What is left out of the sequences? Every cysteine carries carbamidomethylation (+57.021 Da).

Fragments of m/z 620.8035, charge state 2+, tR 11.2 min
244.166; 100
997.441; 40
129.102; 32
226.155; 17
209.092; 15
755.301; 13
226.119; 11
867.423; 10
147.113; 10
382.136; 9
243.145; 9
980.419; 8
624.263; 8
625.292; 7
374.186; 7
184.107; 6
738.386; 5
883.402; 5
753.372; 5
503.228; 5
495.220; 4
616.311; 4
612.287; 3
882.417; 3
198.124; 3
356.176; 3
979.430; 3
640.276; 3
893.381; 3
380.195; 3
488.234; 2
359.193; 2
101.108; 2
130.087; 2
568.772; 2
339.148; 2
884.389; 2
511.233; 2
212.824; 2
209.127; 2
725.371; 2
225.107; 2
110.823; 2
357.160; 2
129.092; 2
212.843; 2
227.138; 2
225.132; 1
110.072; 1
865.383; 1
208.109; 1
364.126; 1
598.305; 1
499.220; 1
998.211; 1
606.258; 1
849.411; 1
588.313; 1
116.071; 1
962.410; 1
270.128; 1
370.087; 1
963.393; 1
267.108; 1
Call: NKMEIHEDPK - firm, 99%
Modifications: none
Theoretical neutral mass: 1239.5918 Da
Error: +0.5 ppm
Matched intensity: 79%
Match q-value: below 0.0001
Protein match: Myosin-binding protein C, fast-type (Mybpc2, Q5XKE0)
Organism: Mus musculus
Measured neutral mass: 1239.592 Da
Order not shown by the fragments: N1-K2
Identified fragments:
- 244.166: y2
- 997.441: b8
- 129.102: y1-H2O
- 226.155: y2-H2O
- 226.119: b2-NH3
- 867.423: y7
- 147.113: y1
- 382.136: internal HED
- 243.145: b2
- 980.419: b8-NH3
- 625.292: y5
- 374.186: b3
- 738.386: y6
- 753.372: b6
- 503.228: b4
- 495.220: internal IHED
- 616.311: b5
- 612.287: precursor-NH3^2+
- 882.417: b7
- 356.176: b3-H2O
- 979.430: b8-H2O
- 380.195: internal EIH
- 488.234: y4
- 359.193: y3
- 101.108: immonium K
- 130.087: y1-NH3
- 511.233: internal MEIH
- 357.160: b3-NH3
- 227.138: y2-NH3
- 225.132: b2-H2O
- 110.072: immonium H
- 865.383: b7-NH3
- 364.126: internal HED-H2O
- 598.305: b5-H2O
- 499.220: b8^2+
- 849.411: y7-H2O
- 267.108: internal HE

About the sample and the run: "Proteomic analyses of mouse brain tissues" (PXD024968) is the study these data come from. The sample originates from Mus musculus. The proteins were cleaved with trypsin. How were the spectra acquired? On Q Exactive HF, using HCD.